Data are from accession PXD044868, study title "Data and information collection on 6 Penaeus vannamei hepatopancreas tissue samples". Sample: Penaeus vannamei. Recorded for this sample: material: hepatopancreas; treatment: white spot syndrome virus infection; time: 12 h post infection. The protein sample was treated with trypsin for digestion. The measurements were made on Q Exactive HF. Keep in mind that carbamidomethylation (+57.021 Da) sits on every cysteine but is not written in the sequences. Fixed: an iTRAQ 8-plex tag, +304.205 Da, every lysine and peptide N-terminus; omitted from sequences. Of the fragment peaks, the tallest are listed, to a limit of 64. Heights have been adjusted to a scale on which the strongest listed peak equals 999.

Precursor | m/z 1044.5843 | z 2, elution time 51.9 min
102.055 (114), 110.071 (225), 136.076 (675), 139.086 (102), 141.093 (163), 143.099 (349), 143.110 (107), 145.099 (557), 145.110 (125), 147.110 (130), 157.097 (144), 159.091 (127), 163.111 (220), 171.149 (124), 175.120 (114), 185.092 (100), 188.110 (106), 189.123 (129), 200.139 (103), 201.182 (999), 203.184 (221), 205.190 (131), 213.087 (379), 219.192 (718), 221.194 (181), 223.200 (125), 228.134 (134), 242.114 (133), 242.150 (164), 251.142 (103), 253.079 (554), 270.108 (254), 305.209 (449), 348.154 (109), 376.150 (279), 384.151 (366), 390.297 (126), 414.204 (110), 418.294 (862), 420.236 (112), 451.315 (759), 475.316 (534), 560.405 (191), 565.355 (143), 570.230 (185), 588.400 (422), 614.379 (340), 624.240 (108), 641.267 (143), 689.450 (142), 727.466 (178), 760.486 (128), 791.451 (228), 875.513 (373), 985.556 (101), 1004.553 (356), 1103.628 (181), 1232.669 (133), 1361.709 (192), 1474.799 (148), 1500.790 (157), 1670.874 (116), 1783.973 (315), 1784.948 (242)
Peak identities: 102.055 (Imm-E), 136.076 (Imm-Y), 390.297 (a1), 418.294 (b1), 451.315 (y1), 475.316 (b2), 560.405 (a3), 588.400 (b3), 614.379 (y2), 689.450 (b4), 727.466 (y3), 760.486 (b5), 875.513 (b6), 985.556 (y5), 1004.553 (b7), 1103.628 (b8), 1232.669 (b9), 1361.709 (b10), 1474.799 (b11), 1500.790 (y10), 1670.874 (y12)
Proposed sequence: LGITADEVEELYK (0.99)
Modified residues: only the fixed ones | Species: Penaeus vannamei | Measured neutral mass: 2087.154 Da | Residues whose order the peaks leave open: none